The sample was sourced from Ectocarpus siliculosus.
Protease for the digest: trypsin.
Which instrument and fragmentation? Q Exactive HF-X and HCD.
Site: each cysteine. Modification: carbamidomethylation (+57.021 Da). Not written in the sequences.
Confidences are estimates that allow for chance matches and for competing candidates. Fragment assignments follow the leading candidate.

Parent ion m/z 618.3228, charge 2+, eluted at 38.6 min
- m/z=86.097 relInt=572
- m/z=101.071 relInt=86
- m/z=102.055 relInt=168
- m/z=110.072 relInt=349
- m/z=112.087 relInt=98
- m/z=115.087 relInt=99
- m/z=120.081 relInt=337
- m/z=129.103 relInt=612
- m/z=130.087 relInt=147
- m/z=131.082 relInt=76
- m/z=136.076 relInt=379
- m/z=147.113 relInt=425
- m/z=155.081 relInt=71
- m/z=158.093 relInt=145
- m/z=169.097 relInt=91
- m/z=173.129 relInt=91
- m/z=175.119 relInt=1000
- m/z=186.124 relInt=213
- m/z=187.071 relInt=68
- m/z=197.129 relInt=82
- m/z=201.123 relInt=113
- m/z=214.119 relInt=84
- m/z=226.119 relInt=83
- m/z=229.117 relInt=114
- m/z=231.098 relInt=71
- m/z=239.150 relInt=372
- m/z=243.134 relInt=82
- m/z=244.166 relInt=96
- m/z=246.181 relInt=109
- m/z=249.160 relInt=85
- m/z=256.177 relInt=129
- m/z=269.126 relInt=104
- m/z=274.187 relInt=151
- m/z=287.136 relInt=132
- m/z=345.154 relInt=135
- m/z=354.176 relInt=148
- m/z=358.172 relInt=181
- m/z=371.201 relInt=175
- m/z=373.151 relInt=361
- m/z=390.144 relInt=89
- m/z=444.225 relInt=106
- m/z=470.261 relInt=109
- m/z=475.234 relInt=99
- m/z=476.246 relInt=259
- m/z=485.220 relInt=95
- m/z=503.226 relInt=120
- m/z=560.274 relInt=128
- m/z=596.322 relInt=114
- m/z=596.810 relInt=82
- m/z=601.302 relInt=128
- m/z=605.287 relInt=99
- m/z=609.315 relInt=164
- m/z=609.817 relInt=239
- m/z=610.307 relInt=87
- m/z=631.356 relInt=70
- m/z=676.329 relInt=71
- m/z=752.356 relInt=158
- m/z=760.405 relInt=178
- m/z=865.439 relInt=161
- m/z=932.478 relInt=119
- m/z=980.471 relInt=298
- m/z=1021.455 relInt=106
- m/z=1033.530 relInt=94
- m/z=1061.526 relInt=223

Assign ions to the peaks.
175.119	y1
476.246	y4
605.287	y5
752.356	y6
865.439	y7
980.471	y8
256.177	b2
371.201	b3
631.356	b5
760.405	b6
932.478	b8
1061.526	b9
158.093	y1-NH3
287.136	y2-NH3
358.172	y3-NH3
560.274	y9-NH3^2
239.150	b2-NH3
354.176	b3-NH3
1033.530	a9
609.315	precursor-H2O^2
609.817	precursor-NH3^2
201.123	int(DL-CO)
229.117	int(DL)
231.098	int(ET)
86.097	Imm-L/I
102.055	Imm-E
112.087	Imm-R-NH3
120.081	Imm-F

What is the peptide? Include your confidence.
VRDLFETAER
Probability correct: 0.99